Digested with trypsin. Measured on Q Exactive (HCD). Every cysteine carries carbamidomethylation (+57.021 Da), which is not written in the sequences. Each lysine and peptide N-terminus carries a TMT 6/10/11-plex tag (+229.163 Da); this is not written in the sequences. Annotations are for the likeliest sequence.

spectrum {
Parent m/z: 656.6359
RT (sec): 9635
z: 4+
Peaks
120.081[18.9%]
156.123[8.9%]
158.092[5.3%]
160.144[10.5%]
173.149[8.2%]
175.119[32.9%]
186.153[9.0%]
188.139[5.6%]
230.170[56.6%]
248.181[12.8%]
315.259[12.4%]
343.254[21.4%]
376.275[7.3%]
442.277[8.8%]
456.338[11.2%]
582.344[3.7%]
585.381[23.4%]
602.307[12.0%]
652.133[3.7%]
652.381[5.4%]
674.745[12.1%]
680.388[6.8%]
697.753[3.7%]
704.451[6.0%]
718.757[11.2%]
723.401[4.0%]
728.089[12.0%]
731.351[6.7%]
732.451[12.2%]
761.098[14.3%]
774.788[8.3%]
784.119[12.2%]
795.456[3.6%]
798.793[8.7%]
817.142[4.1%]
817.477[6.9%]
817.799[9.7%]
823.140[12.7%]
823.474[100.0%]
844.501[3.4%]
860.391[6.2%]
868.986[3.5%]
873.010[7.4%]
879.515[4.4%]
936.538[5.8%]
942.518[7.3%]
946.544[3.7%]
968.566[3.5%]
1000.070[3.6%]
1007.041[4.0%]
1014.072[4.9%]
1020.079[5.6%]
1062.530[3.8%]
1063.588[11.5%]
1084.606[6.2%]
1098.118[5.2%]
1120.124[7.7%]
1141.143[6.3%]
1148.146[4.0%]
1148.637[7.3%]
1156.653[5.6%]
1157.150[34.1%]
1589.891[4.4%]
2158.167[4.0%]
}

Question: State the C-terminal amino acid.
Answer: Residue: arginine (R).

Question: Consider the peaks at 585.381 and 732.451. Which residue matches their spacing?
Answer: Between the peaks lies a gap of 147.070, matching phenylalanine (F), for which the residue mass is 147.068.

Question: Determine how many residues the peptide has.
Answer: Peptide length = 16 residues.

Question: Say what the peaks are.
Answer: cleaved tag = 230.170, y1 = 175.119, b3 = 585.381, b1 = 343.254, immonium F = 120.081, y15+++ = 761.098, a1 = 315.259, b4 = 732.451, b14+++ = 784.119, b11+++ = 674.745, b12+++ = 728.089, y5 = 602.307, b2 = 456.338, y4 = 442.277, y11++ = 873.010, b15+++ isotope = 817.477, y13+++ = 680.388, y6 = 731.351, y15++ = 1141.143, y7 = 860.391, y14++ = 1084.606, a4 = 704.451, b6 = 936.538, y13++ = 1020.079, parent-NH3++++ = 652.381, y1-NH3 = 158.092, b5 = 879.515, b15+++ = 817.142, y14+++ = 723.401, y11+++ = 582.344, parent-H2O++++ = 652.133, y12++ = 946.544, y10++ = 844.501

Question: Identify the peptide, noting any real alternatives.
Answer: ILEFFGLKKEECPAVR
Estimated probability: 99%

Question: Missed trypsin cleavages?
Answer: Yes: after K8 and K9 (2 in all).

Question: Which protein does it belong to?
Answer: Protein disulfide-isomerase (P4HB, P07237), residues 301 to 316.

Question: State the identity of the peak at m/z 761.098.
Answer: The ion y15+++ gives the peak at m/z 761.098; it corresponds to the last 15 residues (LEFFGLKKEECPAVR), charge 3+.